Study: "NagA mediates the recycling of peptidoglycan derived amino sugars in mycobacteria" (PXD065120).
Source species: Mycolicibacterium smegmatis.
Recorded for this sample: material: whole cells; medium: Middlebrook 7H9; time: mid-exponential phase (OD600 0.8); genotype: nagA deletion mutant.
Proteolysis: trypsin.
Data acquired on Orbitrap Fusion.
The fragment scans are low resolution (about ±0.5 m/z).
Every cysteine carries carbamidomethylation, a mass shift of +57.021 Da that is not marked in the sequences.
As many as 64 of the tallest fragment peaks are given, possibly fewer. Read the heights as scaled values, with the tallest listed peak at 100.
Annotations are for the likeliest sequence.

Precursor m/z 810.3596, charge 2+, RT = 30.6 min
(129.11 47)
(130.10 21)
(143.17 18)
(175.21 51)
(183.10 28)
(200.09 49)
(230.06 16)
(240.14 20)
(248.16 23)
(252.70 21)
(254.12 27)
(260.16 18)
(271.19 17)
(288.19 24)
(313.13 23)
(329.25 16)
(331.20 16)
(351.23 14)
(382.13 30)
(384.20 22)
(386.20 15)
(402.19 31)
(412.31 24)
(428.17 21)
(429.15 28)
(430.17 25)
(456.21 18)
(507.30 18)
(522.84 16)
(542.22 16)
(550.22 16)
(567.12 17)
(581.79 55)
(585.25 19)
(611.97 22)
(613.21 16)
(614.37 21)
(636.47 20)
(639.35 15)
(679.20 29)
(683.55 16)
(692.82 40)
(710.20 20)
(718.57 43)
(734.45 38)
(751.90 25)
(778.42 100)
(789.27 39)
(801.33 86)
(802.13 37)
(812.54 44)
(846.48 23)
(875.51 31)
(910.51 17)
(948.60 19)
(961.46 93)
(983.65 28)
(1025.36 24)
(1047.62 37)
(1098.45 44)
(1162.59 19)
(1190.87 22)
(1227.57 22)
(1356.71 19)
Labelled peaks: 175.21 is y1, 183.10 is b2-17, 200.09 is b2, 271.19 is y2-17, 288.19 is y2, 329.25 is b3, 567.12 is a5, 581.79 is y9(2+), 710.20 is b6, 801.33 is prec-18(2+), 910.51 is y7, 1025.36 is y8, 1162.59 is y9
Possible peptides:
* AQEEHDQFAEM[+15.9949]LR, 0.99
Mods: oxidation on M11
Molecular formula: C67H102N20O25S
Calculated mass: 1618.7046 Da
Error: +0.0 ppm
Explained intensity: 23%
Bond coverage: 7 of 12
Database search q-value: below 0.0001
Source protein: Arginine deiminase (arcA, I7GE59)
Position in protein: 49-61
Precursor neutral mass: 1618.705 Da